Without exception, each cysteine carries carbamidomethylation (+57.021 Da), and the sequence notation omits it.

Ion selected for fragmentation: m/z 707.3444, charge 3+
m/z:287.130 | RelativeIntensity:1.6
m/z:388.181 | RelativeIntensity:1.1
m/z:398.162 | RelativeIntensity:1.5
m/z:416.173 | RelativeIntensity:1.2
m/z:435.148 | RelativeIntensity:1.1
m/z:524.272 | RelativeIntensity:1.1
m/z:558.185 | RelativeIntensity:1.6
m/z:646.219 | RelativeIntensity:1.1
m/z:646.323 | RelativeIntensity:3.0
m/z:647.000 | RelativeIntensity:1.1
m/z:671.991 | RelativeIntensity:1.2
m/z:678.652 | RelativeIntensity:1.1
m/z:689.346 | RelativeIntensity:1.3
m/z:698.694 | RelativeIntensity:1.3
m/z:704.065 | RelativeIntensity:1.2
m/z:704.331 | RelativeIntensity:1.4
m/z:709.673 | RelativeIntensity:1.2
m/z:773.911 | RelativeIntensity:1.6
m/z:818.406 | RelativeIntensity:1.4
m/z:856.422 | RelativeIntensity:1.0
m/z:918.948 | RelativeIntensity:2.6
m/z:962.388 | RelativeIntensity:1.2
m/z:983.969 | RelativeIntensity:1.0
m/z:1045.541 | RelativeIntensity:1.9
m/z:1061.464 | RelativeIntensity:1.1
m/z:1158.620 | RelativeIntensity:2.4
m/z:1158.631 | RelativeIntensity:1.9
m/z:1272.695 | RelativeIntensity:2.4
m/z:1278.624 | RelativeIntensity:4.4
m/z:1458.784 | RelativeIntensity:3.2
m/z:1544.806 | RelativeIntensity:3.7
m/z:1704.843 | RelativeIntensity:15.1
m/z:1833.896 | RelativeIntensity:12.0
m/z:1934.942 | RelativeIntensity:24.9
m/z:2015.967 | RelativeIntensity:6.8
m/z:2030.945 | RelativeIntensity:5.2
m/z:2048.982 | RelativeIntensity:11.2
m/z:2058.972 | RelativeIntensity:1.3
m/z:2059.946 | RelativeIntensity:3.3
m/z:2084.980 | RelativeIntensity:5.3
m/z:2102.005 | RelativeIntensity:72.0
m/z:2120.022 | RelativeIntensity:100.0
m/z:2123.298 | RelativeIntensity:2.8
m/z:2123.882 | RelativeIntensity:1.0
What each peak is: [(818.41, "y5"), (1045.54, "y7"), (1158.63, "y8"), (1544.81, "y11"), (1704.84, "y12"), (1833.90, "y13"), (1934.94, "y14"), (2048.98, "y15"), (287.13, "b3"), (416.17, "b4"), (962.39, "b8"), (2030.95, "y15-18"), (398.16, "b4-18"), (558.19, "b5-18"), (646.22, "b6-17"), (388.18, "a4"), (2120.02, "p")]
Proposed peptide: ANTECSWIIQVEK[+86.0368]YHR (prob. 80%)

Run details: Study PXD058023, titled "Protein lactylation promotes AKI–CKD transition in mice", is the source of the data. Sample from Mus musculus. Sample conditions: material: kidney. Peptides were produced with trypsin as the protease. Spectra were acquired on timsTOF Pro. Multiply charged fragments may be listed at their singly charged m/z, since the data were charge-deconvoluted.